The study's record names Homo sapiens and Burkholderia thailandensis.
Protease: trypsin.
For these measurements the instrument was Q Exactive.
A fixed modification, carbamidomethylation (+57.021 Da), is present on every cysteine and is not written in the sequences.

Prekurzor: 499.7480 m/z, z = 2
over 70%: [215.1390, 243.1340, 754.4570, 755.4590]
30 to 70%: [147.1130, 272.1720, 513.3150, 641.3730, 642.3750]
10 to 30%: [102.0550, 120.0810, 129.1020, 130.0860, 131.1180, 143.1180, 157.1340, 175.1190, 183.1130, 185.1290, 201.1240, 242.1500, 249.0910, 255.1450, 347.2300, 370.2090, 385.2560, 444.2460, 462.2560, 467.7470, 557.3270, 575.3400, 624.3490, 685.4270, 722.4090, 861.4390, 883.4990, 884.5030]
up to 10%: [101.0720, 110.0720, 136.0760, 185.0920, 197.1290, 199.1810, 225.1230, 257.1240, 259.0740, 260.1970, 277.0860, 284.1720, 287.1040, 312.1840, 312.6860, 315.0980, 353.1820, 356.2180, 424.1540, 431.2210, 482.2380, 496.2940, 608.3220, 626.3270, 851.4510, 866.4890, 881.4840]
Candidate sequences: {"M[Oxidation]EFIDSIK": "99%"}
Molecular formula: C44H71N9O15S; Calculated mass: 997.4790 Da; Mass error: +2.4 ppm; Intensity explained: 23%; Bond coverage: 7 of 7; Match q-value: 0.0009; Taxon: Burkholderia thailandensis; Order not fixed by the main ion series: none
Peak labels:
m/z 102.0550: immonium E
m/z 120.0810: immonium F
m/z 129.1020: y1-H2O
m/z 130.0860: y1-NH3
m/z 147.1130: y1
m/z 249.0910: a2
m/z 259.0740: b2-H2O
m/z 260.1970: y2
m/z 277.0860: b2
m/z 347.2300: y3
m/z 424.1540: b3
m/z 444.2460: y4-H2O
m/z 462.2560: y4
m/z 467.7470: precursor-CH4SO 2+
m/z 557.3270: y5-H2O
m/z 575.3400: y5
m/z 722.4090: y6
m/z 851.4510: y7